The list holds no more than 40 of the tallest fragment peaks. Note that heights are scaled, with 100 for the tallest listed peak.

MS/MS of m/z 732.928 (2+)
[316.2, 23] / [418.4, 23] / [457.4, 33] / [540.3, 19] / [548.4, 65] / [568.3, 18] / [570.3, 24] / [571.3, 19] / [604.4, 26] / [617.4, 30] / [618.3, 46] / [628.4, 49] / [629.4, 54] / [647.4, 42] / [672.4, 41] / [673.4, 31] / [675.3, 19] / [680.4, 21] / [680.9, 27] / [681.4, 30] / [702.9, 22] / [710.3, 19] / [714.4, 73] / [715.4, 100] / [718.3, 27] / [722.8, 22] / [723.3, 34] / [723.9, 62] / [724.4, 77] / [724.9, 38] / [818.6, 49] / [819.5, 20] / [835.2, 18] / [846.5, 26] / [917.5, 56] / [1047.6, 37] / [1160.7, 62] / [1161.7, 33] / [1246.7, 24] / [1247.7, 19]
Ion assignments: 548.4 -> y2 +PK[+304.2054] | 818.6 -> y5 +AQA | 1047.6 -> y7 +ND | 418.4 -> b1 +[+304.2054]-L | 647.4 -> b3 +ND | 718.3 -> b4 +A | 846.5 -> b5 +Q | 917.5 -> b6 +A | 629.4 -> b3-H2O | 723.9 -> p-H2O^2 | 819.5 -> y5 isotope
Possible peptides:
1) [+304.2054]-LNDAQAPK[+304.2054] (0.95)
Share of listed intensity explained: 32%
Backbone bonds with an ion: 5 of 7
Protein match: Immunoglobulin G-binding protein A (spa, P38507)
Species: Staphylococcus aureus

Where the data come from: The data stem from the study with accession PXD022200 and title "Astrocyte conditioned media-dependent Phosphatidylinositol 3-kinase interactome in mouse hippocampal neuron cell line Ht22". The analysed material came from Mus musculus. Conditions of this sample: strain: Ht22; material: cells; extract: PI3K p85 immunoprecipitate; mixed channels: astrocyte conditioned media x3, cell-free media x3, blocking-peptide negative control. Protein cleavage by trypsin. The instrument in this experiment was Orbitrap Fusion; ions were fragmented by CID. Expect fragment mass errors of up to 0.5 m/z.